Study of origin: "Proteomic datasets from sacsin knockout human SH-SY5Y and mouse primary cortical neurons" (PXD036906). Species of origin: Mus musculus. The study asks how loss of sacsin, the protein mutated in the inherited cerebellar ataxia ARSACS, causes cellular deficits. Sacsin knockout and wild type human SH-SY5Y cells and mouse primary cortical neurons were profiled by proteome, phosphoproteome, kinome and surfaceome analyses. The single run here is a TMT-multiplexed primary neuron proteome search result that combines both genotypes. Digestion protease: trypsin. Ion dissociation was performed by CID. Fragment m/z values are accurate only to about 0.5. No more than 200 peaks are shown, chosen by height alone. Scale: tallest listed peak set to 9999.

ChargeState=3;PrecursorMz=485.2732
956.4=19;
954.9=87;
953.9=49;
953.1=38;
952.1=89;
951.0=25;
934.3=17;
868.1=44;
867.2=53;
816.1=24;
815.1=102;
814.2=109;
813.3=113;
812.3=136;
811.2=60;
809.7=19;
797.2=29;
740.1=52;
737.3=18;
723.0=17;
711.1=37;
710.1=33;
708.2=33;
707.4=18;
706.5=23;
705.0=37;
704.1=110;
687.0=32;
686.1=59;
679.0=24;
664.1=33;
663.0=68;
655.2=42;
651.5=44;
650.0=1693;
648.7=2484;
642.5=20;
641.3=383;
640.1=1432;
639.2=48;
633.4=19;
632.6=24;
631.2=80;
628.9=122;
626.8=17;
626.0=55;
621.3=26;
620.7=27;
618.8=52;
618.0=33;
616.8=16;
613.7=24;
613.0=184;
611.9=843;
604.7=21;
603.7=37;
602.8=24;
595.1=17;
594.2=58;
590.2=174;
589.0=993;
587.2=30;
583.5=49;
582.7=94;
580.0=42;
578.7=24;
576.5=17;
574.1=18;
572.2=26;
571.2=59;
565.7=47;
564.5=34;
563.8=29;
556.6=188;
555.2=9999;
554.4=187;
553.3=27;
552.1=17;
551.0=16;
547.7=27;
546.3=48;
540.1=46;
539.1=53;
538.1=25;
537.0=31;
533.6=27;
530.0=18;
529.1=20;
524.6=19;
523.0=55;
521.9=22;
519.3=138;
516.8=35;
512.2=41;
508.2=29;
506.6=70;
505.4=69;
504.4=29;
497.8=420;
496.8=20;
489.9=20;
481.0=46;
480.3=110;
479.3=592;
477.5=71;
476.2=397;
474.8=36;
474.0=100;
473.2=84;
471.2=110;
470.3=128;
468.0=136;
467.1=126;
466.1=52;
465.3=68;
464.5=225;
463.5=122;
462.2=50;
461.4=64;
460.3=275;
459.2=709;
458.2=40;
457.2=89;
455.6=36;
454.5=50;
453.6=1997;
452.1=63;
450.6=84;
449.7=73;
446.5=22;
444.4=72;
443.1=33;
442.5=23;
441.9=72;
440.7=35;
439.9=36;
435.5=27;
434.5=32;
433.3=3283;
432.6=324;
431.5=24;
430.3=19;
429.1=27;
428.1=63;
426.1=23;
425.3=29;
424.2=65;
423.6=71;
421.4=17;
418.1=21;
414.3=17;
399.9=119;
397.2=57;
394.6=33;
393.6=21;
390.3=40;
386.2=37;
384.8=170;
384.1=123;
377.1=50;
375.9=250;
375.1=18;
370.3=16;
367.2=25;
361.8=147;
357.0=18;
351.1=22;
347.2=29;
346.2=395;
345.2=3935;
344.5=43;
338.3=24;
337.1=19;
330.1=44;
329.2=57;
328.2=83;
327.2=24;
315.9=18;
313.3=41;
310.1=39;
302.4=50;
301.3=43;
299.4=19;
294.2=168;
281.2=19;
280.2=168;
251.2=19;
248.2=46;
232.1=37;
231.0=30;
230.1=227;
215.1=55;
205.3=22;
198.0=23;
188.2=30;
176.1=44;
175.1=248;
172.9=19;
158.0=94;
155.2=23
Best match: (+229.16)-K(+229.16)YDEDLGR
Certainty: firm
Modified residues: a TMT 6/10/11-plex tag on the N-terminus and a TMT 6/10/11-plex tag on K1
Error: -0.0 ppm
Matched intensity: 55%
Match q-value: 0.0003
Protein match: Spermatogenesis-associated serine-rich protein 2 (Spats2, Q8K1N4)
Taxon: Mus musculus
Identified fragments:
mz,ion
175.1,y1
345.2,y3
375.9,b2++
433.3,b3++
479.3,prec-H2O+++
497.8,b4++
555.2,b5++
589.0,y5
590.2,y5 isotope
611.9,b6++
640.1,b7++